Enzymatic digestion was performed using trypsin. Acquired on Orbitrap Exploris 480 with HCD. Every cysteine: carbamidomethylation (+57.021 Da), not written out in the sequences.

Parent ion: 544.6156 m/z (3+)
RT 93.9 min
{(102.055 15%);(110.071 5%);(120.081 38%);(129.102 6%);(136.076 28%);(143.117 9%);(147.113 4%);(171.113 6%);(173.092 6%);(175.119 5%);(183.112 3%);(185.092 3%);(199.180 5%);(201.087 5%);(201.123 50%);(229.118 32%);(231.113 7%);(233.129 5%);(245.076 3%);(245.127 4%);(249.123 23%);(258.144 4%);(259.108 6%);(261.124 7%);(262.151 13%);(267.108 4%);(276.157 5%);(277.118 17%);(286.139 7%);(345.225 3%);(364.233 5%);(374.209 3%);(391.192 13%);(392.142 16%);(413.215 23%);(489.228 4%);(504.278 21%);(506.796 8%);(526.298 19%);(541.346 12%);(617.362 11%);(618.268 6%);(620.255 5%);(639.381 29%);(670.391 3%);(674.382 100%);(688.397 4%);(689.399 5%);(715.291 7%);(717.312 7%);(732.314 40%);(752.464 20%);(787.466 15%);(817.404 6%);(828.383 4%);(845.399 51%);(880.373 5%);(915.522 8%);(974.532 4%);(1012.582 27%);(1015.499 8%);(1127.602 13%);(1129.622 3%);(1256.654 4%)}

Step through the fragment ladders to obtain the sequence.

With a charge of 3+, the precursor at m/z 544.6156 amounts to 1630.825 Da as a neutral molecule.

y ions read from the C-terminal end; the starting point is water plus a proton (19.018):
y1 147.113: +128.095 = K
y2 276.157: +129.044 = E
y3 413.215: +137.058 = H
y4 526.298: +113.083 = L/I
y5 639.381: +113.083 = L/I
y6 752.464: +113.083 = L/I
y7 915.522: +163.058 = Y
y8 1012.582: +97.060 = P
y9 1127.602: +115.020 = D
y10 1256.654: +129.052 = E
From the final y ion to the whole peptide (MH+): 375.18 = a gap of unknown composition

b series read N-terminus first; origin at a proton (1.007):
b2 229.118: +228.111 = a mass that would fit D + L/I, or E + V, or M + P
b(n) 620.255: +391.137 = a gap of unknown composition
b(n) 717.312: +97.057 = P
b(n) 880.373: +163.061 = Y

Given the precursor mass, the b ion at 229.118 and the y ion at 1256.654 break bonds that are 147.07 apart: F

These singly charged ions give only part of the sequence: [gap 228.111]FEDPYLLLHEK. I and L are not distinguished.

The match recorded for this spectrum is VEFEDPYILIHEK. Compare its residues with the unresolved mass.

VE accounts for the 228.111 gap (calc. 228.111).
The whole peptide comes to 1630.824 Da, against 1630.825 measured.

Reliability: 99%
Labelled peaks: {"imm(E)": 102.055, "imm(H)": 110.071, "imm(F)": 120.081, "y1-18": 129.102, "imm(Y)": 136.076, "y1": 147.113, "a2": 201.123, "b2": 229.118, "y2-18": 258.144, "y2": 276.157, "internal LIH": 364.233, "internal PYI": 374.209, "internal FED": 392.142, "y3": 413.215, "y8^2": 506.796, "y4": 526.298, "b5": 620.255, "y5": 639.381, "b6": 717.312, "y6": 752.464, "b7": 880.373, "y7": 915.522, "y8": 1012.582, "y9": 1127.602, "y10": 1256.654}
Further peaks fit a co-eluting peptide: KGDTSENLIGLLESR [z=3] - y1 175.119, y2 262.151, y3 391.192, b5 489.228, y4 504.278, y5 617.362, b6 618.268, y6 674.382, b7 732.314, y7 787.466, b8 845.399, b10 1015.499